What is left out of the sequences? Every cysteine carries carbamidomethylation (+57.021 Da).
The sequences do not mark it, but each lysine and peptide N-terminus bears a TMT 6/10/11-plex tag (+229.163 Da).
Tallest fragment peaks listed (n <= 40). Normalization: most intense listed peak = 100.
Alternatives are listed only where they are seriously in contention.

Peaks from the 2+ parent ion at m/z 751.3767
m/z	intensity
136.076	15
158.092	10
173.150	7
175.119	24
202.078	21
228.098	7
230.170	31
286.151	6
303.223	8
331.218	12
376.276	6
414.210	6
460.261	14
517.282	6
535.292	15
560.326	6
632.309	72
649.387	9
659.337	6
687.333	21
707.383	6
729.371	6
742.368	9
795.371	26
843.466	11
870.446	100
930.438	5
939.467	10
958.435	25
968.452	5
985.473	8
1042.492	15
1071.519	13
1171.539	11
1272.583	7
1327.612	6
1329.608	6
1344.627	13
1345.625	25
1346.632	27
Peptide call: TEGN[Deamidated]YYLQGAR
ID confidence: 99%
Modified residues: deamidation on N4; Elemental formula: C63[13C]4H101N16[15N]O22; Precursor mass error: -1.5 ppm; Share of listed intensity explained: 67%; Cleavages seen: 8 of 10; Measured neutral mass: 1500.739 Da; Order not shown by the fragments: Q8-A10
Fragment matches: 136.076 = immonium Y | 158.092 = y_1-NH3 | 175.119 = y_1 | 230.170 = whole tag | 286.151 = y_3-NH3 | 303.223 = a_1 | 331.218 = b_1 | 414.210 = y_4-NH3 | 460.261 = b_2 | 517.282 = b_3 | 632.309 = b_4 | 707.383 = y_6 | 742.368 = prec-H2O++ | 795.371 = b_5 | 870.446 = y_7 | 930.438 = a_6 | 958.435 = b_6 | 968.452 = y_8-NH3 | 985.473 = y_8 | 1042.492 = y_9 | 1071.519 = b_7 | 1171.539 = y_10

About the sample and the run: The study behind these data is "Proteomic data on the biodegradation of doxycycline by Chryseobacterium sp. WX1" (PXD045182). Sample source (organism): Chryseobacterium sp. P567. Sample details: strain: WX1; material: cells; time: 24 h; medium: doxycycline degradation medium. Digestion: trypsin. Spectra from Orbitrap Exploris 480, fragmentation method HCD.